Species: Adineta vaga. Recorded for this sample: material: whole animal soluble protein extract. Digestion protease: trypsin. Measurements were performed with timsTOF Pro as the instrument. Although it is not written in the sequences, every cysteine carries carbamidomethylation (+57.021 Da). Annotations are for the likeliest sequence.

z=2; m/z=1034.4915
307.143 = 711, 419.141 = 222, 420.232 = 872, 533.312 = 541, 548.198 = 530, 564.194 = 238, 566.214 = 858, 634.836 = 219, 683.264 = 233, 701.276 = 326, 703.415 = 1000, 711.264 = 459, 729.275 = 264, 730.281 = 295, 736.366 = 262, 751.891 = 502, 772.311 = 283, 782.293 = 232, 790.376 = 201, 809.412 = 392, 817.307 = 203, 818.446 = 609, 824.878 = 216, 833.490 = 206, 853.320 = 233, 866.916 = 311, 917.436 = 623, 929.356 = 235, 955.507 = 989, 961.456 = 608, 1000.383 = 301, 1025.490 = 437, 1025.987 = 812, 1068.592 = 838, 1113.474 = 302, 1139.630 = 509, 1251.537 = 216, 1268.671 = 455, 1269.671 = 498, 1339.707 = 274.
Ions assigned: no assignments
Peptide matches: unidentified
Neutral mass: 2066.968 Da